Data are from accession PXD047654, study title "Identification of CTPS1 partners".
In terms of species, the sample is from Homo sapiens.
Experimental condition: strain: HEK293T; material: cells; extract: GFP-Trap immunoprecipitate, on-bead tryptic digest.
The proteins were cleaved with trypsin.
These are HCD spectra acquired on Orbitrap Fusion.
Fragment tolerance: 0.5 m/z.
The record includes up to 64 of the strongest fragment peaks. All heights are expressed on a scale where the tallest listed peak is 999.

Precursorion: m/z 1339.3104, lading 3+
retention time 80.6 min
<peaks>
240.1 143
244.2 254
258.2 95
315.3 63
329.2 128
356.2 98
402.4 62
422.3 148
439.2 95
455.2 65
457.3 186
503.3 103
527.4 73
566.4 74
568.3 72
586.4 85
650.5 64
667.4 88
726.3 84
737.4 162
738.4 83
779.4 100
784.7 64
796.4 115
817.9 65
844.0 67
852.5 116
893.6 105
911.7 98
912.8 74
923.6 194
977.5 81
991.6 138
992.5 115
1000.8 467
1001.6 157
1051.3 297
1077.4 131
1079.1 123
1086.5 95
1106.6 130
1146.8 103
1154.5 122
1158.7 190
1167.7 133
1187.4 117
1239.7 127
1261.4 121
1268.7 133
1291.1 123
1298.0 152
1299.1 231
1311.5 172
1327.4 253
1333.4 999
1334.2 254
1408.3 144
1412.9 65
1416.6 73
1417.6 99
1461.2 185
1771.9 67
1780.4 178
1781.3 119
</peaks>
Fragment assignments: 244.2: y2 +PK, 315.3: y3 +A, 402.4: y4 +S, 503.3: y5 +T, 737.4: y7 +SF, 852.5: y8 +D, 923.6: y9 +A, 1000.8: y20(2+), 1461.2: y28(2+), 1780.4: y34(2+), 1187.4: y34(3+), 258.2: b2 +EK, 329.2: b3 +A, 457.3: b4 +Q, 667.4: b6 +PL, 796.4: b7 +E, 1154.5: b21(2+), 977.5: y10-NH3, 1106.6: y22-H2O(2+), 240.1: b2-H2O, 439.2: b4-H2O, 779.4: b7-NH3, 1333.4: parent-H2O(3+), 738.4: y7+i
Likeliest peptide: EKAQPLEDLASFQELSQTPGHTEELAN[Deamidated]GAADSFTSAPK, 55% / EKAQPLEDLASFQ[Deamidated]ELSQTPGHTEELANGAADSFTSAPK, 30% / EKAQPLEDLASFQELSQ[Deamidated]TPGHTEELANGAADSFTSAPK, 5%
Source protein: Proliferation marker protein Ki-67 (MKI67, P46013); Location: 2910-2947; Neutral mass: 4014.909 Da